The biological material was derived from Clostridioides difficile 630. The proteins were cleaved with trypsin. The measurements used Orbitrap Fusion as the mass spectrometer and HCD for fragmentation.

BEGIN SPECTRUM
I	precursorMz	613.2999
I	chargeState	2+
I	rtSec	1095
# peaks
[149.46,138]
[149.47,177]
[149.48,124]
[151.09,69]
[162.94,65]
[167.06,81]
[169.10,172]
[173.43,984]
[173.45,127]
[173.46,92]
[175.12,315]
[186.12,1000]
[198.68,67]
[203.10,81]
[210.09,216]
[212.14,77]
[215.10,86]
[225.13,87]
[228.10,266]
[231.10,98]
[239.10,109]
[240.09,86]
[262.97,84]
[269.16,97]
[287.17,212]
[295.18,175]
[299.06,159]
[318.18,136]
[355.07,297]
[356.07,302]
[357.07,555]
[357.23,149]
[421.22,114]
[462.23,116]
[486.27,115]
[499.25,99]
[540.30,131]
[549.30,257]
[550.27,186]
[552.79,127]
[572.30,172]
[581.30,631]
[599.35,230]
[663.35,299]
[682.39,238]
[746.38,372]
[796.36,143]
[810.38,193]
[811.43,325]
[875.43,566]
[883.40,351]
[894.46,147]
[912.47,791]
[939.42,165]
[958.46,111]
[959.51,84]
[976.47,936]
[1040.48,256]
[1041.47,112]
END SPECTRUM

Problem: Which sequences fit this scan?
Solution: GKTEM[Oxidation]LEM[Oxidation]VR
P(correct): 99%

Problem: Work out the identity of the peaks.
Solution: 175.12 y1 | 421.22 y3 | 550.27 y4 | 663.35 y5 | 810.38 y6 | 939.42 y7 | 1040.48 y8 | 186.12 b2 | 287.17 b3 | 357.23 y3-64 | 486.27 y4-64 | 599.35 y5-64 | 746.38 y6-64 | 875.43 y7-64 | 976.47 y8-64 | 169.10 b2-17 | 269.16 b3-18 | 499.25 b5-64 | 581.30 parent-64^2

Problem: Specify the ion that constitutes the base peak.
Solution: m/z 186.12 is labelled b2, which refers to the first 2 residues (GK), charge 1+.

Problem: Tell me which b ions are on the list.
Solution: b2 and b3.

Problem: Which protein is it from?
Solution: UTP--glucose-1-phosphate uridylyltransferase (gtaB, Q183E9), residues 83 to 92.